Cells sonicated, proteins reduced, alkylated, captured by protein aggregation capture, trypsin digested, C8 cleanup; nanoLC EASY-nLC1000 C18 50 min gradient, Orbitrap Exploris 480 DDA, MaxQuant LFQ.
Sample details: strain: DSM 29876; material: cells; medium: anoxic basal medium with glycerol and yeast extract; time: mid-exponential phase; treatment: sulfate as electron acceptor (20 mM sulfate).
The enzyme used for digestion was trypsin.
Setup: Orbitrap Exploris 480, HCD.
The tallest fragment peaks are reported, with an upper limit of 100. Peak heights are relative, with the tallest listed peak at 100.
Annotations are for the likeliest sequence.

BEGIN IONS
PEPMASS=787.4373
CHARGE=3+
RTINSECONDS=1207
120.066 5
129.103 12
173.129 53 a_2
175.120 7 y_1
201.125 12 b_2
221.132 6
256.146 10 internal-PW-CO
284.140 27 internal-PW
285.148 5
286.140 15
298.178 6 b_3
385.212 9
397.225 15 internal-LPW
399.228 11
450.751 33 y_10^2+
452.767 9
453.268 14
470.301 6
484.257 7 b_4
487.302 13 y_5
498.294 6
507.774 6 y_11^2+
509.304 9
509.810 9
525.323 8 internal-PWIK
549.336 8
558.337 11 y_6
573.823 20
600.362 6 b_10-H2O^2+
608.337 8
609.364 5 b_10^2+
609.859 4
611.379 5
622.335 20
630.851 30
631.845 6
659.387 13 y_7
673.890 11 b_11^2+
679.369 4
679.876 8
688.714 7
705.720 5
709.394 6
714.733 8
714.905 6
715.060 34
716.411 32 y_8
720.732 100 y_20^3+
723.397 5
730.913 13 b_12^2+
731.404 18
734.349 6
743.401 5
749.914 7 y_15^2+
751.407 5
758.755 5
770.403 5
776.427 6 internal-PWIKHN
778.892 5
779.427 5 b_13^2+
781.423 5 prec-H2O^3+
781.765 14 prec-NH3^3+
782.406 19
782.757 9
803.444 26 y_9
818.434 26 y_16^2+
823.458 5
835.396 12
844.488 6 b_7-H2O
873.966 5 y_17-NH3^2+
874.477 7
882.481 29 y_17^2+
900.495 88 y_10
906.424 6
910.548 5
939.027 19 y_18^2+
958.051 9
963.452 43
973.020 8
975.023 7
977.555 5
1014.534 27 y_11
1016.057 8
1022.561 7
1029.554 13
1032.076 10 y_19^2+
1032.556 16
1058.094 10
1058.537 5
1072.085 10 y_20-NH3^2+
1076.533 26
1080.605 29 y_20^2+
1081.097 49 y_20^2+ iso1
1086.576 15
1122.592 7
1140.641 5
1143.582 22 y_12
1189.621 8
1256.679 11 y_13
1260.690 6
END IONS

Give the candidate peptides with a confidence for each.
SLPWIKHNKIENPSGTAGVVGR
ID confidence: confident
Looks chimeric with: VGEVILGATSEQGGTR, charge 2, m/z 787.42; its peaks: 286.140 b_3, 385.212 b_4, 498.294 b_5, 611.379 b_6, 734.349 y_7, 835.396 y_8, 963.452 y_10, 1076.533 y_11, 1189.621 y_12